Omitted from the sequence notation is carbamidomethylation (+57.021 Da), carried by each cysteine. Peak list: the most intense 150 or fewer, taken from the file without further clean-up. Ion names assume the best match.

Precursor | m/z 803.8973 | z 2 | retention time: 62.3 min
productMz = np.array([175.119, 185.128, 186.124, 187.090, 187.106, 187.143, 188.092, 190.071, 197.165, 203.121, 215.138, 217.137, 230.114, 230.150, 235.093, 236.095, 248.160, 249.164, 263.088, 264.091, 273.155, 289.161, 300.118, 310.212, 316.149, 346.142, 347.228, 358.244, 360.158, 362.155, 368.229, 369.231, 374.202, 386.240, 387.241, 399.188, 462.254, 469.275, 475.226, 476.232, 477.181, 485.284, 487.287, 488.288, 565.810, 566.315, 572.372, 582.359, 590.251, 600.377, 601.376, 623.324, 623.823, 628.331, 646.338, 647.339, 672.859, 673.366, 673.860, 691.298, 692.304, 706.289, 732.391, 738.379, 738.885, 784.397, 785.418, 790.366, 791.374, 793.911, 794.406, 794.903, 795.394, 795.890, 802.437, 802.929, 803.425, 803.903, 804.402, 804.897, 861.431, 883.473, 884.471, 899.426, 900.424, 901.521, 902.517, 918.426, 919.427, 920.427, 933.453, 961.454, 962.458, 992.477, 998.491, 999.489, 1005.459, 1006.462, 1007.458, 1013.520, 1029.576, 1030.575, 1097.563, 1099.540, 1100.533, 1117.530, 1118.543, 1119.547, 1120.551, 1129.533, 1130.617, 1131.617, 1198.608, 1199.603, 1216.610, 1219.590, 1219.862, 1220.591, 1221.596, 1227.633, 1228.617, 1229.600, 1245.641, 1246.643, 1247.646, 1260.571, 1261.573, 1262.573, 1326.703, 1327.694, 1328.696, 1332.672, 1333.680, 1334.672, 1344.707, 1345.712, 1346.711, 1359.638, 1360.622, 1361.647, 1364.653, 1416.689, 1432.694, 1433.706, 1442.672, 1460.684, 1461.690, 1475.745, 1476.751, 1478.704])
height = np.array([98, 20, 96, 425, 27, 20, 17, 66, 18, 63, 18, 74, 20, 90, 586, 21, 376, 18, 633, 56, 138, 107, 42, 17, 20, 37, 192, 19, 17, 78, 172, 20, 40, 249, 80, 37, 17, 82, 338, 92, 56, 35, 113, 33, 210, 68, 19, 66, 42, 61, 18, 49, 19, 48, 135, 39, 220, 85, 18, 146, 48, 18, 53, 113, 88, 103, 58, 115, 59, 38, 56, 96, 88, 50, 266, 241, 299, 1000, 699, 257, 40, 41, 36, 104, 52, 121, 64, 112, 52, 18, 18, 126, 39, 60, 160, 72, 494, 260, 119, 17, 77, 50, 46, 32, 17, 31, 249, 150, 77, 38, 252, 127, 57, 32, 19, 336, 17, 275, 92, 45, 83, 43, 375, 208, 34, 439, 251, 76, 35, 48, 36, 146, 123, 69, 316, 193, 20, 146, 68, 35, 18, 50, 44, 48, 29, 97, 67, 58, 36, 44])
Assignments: 248.160 = y2 +TK; 347.228 = y3 +V; 462.254 = y4 +D; 646.338 = y6 +PS; 1029.576 = y9 +QVR; 1130.617 = y10 +T; 565.810 = y10++; 1245.641 = y11 +D; 623.324 = y11++; 1344.707 = y12 +V; 672.859 = y12++; 1475.745 = y13 +M; 738.379 = y13++; 263.088 = b2 +MM; 362.155 = b3 +V; 477.181 = b4 +D; 706.289 = b6 +TQ; 961.454 = b8 +VR; 1260.571 = b11 +PSD; 1359.638 = b12 +V; 1460.684 = b13 +T; 230.150 = y2-H2O; 628.331 = y6-H2O; 785.418 = y7-NH3; 1227.633 = y11-H2O; 1228.617 = y11-NH3; 1326.703 = y12-H2O; 1327.694 = y12-NH3; 1442.672 = b13-H2O; 235.093 = a2; 1432.694 = a13; 803.903 = prec++; 230.114 = internal TQ; 300.118 = internal PSD; 316.149 = internal VDT; 346.142 = internal MVD; 399.188 = internal PSDV; 485.284 = internal TQVR; 236.095 = a2 isotope; 249.164 = y2 isotope; 264.091 = b2 isotope; 566.315 = y10++ isotope; 623.823 = y11++ isotope; 647.339 = y6 isotope; 673.366 = y12++ isotope; 738.885 = y13++ isotope; 804.402 = prec++ isotope; 804.897 = prec++ 2nd isotope; 962.458 = b8 isotope; 1030.575 = y9 isotope; 1131.617 = y10 isotope; 1246.643 = y11 isotope; 1247.646 = y11 2nd isotope; 1261.573 = b11 isotope; 1262.573 = b11 2nd isotope; 1328.696 = y12-NH3 isotope; 1345.712 = y12 isotope; 1346.711 = y12 2nd isotope; 1433.706 = a13 isotope; 1461.690 = b13 isotope; 1476.751 = y13 isotope
Possible sequences:
#1 MMVDTQVRPSDVTK	confident
Mods: none | Chemical formula: C66H115N19O23S2 | Calculated monoisotopic mass: 1605.7855 Da | Explained intensity: 52% | Protein: Protein-L-isoaspartate O-methyltransferase (pcm-1, Q5LU20) | Protein positions: 10-23 | Neutral mass: 1605.780 Da | Order taken from the database: V7-R8, P9-S10

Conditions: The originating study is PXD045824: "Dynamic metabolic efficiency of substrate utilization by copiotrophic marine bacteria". Species listed for the study: Alteromonas macleodii and Ruegeria pomeroyi DSS-3. The sample: strain: DSS-3; material: cells; medium: acetate. Enzyme: trypsin. Spectra were acquired on Orbitrap Fusion.